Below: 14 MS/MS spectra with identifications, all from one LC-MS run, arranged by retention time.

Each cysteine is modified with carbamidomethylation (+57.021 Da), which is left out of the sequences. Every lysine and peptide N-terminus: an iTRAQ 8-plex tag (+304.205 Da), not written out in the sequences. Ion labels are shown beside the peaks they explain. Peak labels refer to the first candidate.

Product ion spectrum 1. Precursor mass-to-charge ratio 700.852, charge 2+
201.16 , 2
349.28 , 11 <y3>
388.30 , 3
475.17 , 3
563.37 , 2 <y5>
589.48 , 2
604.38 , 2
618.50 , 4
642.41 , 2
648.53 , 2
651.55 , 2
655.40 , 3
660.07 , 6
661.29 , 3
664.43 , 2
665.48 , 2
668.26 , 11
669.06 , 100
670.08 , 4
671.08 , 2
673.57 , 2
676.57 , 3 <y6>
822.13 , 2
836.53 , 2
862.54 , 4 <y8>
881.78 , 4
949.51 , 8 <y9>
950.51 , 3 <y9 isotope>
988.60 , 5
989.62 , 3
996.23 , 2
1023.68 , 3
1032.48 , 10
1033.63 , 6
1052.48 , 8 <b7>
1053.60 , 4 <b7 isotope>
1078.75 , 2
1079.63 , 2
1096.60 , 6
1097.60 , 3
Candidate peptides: {"M(+15.99)SGEIVDSSR": "fairly high"}
Calculated monoisotopic mass: 1399.6920 Da
Explained intensity: 17%

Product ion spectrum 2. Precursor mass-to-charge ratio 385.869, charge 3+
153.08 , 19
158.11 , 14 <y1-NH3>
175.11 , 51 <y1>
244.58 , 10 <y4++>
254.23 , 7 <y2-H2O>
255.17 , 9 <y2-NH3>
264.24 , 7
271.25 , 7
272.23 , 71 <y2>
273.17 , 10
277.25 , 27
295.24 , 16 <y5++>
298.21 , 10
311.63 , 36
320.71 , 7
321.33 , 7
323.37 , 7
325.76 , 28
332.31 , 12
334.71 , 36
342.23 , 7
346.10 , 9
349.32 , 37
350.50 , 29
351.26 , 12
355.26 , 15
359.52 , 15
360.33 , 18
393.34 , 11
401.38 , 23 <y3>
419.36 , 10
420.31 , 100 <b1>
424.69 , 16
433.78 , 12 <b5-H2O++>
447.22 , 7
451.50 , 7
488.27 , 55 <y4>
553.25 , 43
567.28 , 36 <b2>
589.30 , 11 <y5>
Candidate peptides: {"DFTSEPR": "high"}
Calculated monoisotopic mass: 1154.5875 Da
Explained intensity: 48%

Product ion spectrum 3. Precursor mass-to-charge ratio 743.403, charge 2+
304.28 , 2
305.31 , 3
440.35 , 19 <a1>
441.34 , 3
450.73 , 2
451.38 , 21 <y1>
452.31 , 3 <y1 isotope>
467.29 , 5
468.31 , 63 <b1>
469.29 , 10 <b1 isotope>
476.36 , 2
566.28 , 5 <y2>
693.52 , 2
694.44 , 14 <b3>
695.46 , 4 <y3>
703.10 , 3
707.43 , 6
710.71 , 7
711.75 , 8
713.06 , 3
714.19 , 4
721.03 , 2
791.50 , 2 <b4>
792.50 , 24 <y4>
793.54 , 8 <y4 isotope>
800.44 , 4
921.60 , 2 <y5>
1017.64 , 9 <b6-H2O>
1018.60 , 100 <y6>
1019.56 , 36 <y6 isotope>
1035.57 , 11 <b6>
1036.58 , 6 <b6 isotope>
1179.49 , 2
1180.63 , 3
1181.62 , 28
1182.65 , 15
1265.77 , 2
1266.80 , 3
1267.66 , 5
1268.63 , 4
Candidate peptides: {"YPEPEDK": "high"}
Calculated monoisotopic mass: 1484.7972 Da
Explained intensity: 74%

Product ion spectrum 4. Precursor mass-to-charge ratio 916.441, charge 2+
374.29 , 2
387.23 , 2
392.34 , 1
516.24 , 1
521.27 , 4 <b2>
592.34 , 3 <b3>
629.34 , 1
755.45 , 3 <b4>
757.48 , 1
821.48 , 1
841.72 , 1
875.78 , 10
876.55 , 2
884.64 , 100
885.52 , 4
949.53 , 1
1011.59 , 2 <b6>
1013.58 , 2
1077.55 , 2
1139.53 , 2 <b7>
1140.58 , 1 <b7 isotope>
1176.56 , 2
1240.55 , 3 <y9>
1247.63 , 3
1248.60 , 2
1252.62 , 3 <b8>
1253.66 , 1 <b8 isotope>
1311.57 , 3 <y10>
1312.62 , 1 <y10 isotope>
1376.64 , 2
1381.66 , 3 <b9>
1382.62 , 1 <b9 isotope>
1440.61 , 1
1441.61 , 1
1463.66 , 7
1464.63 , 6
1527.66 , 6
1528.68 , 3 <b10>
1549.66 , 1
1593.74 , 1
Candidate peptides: {"SEAYQQQIEM(+15.99)ER": "fairly high"}
Calculated monoisotopic mass: 1830.8725 Da
Explained intensity: 17%

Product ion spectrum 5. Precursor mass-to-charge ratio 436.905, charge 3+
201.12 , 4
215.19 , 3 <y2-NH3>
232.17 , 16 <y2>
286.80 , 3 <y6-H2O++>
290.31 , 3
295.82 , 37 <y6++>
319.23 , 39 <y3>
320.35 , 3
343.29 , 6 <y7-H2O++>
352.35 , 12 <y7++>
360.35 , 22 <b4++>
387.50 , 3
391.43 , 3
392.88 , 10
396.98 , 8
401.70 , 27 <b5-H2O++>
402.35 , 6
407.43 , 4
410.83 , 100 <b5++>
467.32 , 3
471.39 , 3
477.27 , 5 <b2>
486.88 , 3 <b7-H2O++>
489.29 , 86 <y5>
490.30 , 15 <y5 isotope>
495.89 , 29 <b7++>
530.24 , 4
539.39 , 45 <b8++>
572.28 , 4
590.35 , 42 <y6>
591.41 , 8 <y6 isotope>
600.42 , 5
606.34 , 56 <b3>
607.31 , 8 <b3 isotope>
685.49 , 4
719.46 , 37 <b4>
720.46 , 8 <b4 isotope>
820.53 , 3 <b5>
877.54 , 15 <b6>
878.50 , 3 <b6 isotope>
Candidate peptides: {"DGEITGLSGR": "high"}
Calculated monoisotopic mass: 1307.6988 Da
Explained intensity: 91%

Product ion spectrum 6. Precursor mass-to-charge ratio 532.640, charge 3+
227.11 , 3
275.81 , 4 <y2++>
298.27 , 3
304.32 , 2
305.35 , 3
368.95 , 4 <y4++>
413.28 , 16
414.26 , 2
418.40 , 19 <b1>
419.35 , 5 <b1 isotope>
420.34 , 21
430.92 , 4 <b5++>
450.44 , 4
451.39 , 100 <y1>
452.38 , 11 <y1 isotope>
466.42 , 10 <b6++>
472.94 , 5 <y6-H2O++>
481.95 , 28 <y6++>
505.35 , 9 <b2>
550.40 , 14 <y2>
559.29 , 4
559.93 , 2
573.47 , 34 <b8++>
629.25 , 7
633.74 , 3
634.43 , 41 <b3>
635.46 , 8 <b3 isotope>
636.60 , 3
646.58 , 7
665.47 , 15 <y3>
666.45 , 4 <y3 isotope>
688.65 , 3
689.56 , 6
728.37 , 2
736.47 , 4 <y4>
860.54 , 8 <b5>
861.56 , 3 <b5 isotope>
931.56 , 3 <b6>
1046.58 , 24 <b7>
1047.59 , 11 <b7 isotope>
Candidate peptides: {"ISEPEADVK": "high"}
Calculated monoisotopic mass: 1594.9028 Da
Explained intensity: 80%

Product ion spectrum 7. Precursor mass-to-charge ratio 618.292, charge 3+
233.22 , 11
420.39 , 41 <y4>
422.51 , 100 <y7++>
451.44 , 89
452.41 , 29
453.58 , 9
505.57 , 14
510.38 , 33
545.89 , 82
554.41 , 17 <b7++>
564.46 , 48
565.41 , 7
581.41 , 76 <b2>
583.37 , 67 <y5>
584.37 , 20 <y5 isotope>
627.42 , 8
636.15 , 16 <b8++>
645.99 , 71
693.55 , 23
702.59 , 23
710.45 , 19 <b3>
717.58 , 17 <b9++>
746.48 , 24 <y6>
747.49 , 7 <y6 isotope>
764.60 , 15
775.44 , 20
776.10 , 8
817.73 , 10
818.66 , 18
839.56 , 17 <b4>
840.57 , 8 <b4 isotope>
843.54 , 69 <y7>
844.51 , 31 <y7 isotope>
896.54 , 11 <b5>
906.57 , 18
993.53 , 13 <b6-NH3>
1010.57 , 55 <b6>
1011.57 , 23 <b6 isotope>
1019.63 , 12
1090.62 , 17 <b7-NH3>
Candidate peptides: {"FEEEGNPYYSSAR": "high"}
Calculated monoisotopic mass: 1851.8582 Da
Explained intensity: 54%

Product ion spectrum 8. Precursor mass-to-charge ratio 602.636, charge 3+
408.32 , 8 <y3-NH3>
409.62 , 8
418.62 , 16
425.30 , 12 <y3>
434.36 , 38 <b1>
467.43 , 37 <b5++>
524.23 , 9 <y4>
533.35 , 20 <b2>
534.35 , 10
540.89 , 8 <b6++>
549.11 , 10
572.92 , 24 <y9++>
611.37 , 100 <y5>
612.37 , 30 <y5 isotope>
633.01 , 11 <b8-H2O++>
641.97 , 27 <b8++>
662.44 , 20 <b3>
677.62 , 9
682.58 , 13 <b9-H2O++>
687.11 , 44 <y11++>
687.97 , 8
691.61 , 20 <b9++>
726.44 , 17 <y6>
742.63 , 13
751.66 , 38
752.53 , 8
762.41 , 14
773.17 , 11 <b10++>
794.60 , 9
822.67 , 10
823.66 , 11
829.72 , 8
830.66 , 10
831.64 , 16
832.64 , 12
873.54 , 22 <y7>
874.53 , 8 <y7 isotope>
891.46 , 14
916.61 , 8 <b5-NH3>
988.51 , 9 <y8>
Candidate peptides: {"EVERDFDSVYSR": "high"}
Calculated monoisotopic mass: 1804.8898 Da
Explained intensity: 69%

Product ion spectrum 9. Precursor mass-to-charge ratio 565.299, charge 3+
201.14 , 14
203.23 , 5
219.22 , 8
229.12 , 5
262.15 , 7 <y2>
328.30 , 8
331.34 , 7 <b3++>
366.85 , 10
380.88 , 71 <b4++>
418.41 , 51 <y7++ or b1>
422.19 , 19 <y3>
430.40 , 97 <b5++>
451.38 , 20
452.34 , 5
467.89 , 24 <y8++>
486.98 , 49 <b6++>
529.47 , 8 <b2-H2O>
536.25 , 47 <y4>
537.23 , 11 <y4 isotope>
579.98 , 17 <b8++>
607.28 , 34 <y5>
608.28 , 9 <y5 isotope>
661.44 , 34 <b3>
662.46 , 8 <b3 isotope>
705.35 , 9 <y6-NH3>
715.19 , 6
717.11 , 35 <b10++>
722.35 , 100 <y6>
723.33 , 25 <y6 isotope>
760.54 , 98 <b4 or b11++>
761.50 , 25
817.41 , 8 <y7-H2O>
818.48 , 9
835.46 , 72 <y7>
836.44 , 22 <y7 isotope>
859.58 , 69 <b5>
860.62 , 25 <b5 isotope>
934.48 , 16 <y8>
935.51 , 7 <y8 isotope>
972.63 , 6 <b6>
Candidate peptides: {"IENVVLDANCSR": "high"}
Calculated monoisotopic mass: 1692.8772 Da
Explained intensity: 89%

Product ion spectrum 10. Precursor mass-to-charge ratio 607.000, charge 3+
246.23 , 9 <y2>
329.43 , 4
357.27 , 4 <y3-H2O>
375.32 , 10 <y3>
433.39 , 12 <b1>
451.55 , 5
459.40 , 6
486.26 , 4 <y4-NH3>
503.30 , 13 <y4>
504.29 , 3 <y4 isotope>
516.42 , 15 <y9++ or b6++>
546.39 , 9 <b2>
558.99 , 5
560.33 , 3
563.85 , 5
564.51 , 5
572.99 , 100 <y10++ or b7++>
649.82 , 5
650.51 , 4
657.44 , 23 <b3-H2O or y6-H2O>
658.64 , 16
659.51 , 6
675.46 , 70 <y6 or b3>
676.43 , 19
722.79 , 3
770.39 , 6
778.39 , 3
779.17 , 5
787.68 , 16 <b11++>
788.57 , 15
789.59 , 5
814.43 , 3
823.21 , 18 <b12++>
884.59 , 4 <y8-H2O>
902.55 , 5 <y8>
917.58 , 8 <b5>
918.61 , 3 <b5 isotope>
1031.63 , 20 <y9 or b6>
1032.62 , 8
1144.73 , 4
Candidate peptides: {"QLELENLATQEAR": "high"}
Calculated monoisotopic mass: 1817.9790 Da
Explained intensity: 72%

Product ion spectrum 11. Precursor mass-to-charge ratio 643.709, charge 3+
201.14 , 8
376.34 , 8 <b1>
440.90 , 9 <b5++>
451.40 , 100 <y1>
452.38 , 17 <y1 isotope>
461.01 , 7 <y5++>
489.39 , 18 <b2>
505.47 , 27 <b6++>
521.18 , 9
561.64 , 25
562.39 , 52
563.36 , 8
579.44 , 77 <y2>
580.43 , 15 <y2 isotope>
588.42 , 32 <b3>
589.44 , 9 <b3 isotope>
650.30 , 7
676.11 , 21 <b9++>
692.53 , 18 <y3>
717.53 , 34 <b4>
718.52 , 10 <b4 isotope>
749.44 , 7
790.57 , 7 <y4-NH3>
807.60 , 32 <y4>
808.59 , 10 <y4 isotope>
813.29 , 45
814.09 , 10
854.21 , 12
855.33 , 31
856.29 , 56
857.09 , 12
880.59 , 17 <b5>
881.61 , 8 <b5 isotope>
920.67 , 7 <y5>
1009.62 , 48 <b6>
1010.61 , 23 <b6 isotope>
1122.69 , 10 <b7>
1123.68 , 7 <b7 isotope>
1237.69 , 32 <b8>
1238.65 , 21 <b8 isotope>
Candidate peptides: {"ALVEYEIDLQK": "high"}
Calculated monoisotopic mass: 1928.1080 Da
Explained intensity: 69%

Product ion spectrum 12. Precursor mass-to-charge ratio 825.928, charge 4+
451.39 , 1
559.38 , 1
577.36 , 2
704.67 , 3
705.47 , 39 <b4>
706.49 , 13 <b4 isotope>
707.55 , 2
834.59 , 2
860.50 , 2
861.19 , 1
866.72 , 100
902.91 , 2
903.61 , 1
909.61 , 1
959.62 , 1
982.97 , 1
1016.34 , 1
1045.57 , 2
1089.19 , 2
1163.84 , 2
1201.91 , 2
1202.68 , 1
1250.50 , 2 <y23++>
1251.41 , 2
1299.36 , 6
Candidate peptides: {"NSAQPPPESGDLPTIEEALQIIHSAEPR": "fairly high"}
Calculated monoisotopic mass: 3299.6941 Da
Explained intensity: 28%

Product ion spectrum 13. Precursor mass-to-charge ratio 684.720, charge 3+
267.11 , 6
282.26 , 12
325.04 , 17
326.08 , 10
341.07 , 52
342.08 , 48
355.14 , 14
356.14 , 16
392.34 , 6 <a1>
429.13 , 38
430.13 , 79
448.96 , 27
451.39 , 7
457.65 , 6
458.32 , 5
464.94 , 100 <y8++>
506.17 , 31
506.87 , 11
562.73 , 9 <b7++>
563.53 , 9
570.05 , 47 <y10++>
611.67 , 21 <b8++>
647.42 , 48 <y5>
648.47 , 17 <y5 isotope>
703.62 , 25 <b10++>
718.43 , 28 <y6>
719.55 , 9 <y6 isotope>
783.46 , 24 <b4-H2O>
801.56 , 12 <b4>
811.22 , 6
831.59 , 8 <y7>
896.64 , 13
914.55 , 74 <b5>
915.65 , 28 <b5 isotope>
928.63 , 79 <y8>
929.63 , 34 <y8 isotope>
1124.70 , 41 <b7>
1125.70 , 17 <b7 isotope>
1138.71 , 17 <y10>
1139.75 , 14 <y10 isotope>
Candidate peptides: {"DFFSLPLPLAPEFVR": "fairly high"}
Calculated monoisotopic mass: 2051.1399 Da
Explained intensity: 62%

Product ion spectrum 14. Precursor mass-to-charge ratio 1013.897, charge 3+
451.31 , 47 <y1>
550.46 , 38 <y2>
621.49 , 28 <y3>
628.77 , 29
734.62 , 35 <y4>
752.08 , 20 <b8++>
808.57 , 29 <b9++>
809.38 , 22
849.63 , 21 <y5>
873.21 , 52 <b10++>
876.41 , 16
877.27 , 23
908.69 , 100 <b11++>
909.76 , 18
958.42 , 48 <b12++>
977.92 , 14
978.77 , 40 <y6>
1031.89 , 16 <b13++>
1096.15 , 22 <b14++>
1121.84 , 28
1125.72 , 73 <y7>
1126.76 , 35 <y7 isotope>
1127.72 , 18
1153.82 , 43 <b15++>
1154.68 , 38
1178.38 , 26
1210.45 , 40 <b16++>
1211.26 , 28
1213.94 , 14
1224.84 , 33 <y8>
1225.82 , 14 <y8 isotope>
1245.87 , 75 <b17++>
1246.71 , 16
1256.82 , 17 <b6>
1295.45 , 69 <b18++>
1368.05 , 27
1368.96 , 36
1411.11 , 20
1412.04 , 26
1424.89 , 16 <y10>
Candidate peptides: {"GFEKADM(+15.99)VIEAVFEDLAVK": "high"}
Calculated monoisotopic mass: 3038.6766 Da
Explained intensity: 69%

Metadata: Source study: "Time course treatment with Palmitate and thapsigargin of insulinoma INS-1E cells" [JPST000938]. The sample was prepared from Rattus rattus. The sample: material: INS-1E insulinoma cells; strain: INS-1E. Digestion enzyme: trypsin. Recorded with CID fragmentation (instrument: LTQ Orbitrap Velos). Low-resolution MS/MS; allow 0.5 m/z on fragment masses.